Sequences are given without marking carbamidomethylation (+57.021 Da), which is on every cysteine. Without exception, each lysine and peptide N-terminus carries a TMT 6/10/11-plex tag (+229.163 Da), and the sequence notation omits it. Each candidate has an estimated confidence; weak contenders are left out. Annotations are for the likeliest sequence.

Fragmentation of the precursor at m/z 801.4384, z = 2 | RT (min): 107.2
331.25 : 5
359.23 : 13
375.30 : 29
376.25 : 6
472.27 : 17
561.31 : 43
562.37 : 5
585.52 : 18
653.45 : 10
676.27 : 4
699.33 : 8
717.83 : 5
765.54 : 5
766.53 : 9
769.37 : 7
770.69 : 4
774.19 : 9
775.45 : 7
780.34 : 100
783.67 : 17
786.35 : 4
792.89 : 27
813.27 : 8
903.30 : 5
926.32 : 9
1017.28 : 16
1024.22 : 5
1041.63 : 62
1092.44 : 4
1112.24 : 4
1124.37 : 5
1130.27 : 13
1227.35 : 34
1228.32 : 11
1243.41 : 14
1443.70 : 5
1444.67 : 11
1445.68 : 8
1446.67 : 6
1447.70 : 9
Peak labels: 331.25 (a1), 359.23 (b1), 375.30 (y3), 376.25 (y3 isotope), 472.27 (b2), 561.31 (y5), 562.37 (y5 isotope), 585.52 (b3), 676.27 (y6), 699.33 (b4), 813.27 (b5), 903.30 (y8), 926.32 (b6), 1017.28 (y9), 1041.63 (b7), 1130.27 (y10), 1227.35 (b9), 1228.32 (b9 isotope), 1243.41 (y11)
Best candidate: ELINNLDADSLR
Confidence: confident, 99%
Modifications: only the fixed ones
Error: -0.1 ppm
Explained intensity: 55%
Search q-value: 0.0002
From protein: S1 RNA-binding domain-containing protein 1 (SRBD1, Q8N5C6)
Organism: Homo sapiens
Neutral mass: 1600.862 Da
Residues whose order the peaks leave open: A8-D9, S10-R12

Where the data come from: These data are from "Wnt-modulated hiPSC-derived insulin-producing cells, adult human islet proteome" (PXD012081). Material from Homo sapiens was analysed. The sample was digested using trypsin. Instrument: Orbitrap Fusion; fragmentation: CID. Fragment masses are of low resolution, good to about 0.5 m/z.